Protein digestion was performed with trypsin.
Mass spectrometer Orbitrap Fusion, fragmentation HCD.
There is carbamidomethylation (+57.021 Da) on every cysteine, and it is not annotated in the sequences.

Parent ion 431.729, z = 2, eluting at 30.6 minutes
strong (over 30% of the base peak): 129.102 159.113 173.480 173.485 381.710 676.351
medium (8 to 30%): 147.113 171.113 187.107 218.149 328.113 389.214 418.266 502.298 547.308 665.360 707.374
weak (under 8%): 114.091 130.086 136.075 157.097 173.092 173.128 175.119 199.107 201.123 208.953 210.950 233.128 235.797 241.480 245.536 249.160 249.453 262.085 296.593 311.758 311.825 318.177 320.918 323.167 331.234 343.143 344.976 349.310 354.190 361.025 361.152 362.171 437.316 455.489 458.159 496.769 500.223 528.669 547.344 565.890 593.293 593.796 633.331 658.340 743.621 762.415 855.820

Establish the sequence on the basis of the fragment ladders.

The precursor has m/z 431.729 and charge 2+, which gives a neutral mass of 861.443 Da.

The y ions, taken from the C-terminus, build up from water plus a proton (19.018):
y1 147.113: +128.095 = K
y2 218.149: +71.036 = A
y3 331.234: +113.085 = L/I
y4 418.266: +87.032 = S
y5 547.308: +129.042 = E
y6 676.351: +129.043 = E
Final y -> MH+: 186.10 = possibly S + V (order not shown)

Partial sequence: [186.10 Da]EESLAK. Read L as L or I.

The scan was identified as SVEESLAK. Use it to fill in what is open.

186.10: SV, 186.100 by calculation
Calculated mass 861.444 Da; observed 861.443 Da.

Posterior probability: 0.99
Labelled peaks: {"129.102": "y1-H2O", "130.086": "y1-NH3", "147.113": "y1", "159.113": "a2", "187.107": "b2", "201.123": "y2-NH3", "218.149": "y2", "331.234": "y3", "418.266": "y4", "547.308": "y5", "658.340": "y6-H2O", "676.351": "y6"}
Likely interfering peptide: TPYLANGK/2 at m/z 432.24, with b2 199.107, y3 318.177, b3 362.171, y4 389.214, y5 502.298, y6 665.360, y7 762.415